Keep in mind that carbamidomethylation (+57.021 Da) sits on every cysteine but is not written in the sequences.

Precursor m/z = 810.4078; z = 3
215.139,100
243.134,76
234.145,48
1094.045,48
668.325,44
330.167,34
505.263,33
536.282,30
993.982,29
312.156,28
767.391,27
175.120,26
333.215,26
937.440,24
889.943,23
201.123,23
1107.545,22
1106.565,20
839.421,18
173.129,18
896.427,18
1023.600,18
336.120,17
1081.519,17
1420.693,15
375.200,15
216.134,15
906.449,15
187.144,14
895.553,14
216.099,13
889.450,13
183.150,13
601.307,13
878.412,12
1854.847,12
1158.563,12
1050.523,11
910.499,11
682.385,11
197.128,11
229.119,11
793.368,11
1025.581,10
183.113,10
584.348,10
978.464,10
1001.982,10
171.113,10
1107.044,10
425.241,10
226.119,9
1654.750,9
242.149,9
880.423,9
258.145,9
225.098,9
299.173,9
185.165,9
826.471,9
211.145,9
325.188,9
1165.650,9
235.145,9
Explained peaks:
mz,ion
173.129,int. SL-CO
183.113,int. SL-H2O
201.123,int. SL
215.139,a2
216.134,y2-H2O
229.119,int. EV
234.145,y2
243.134,b2
312.156,b3-H2O
330.167,b3
333.215,y3
336.120,int. YGD
375.200,y7-H2O++
425.241,b4-H2O
505.263,y5
668.325,y6
767.391,y7
793.368,y14-H2O++
826.471,b7
880.423,y15++
896.427,y8
937.440,y16++
993.982,y17++
1050.523,y18++
1081.519,y10
1094.045,y19++
1158.563,y20++
Putative peptide: LESLINRPYFDGQEVYGDVSK [secure]
Mods: none
Calculated mass: 2428.1911 Da
Precursor mass error: +4.3 ppm
Intensity explained: 60%
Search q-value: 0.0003
Protein match: Smu-1 suppressor of mec-8 and unc-52 protein (smu-1, G5EEG7)
Residues: 118-138
Taxon: Caenorhabditis elegans
Neutral mass: 2428.202 Da

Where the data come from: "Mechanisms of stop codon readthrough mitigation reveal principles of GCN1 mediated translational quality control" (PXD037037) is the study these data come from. Species listed for the study: Caenorhabditis elegans and Homo sapiens. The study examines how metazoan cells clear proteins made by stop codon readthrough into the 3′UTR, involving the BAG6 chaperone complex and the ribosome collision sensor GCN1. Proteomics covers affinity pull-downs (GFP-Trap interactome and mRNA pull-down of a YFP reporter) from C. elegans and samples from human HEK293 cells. Enzyme used for proteolysis: trypsin. Instrument: Q Exactive HF; fragmentation: HCD.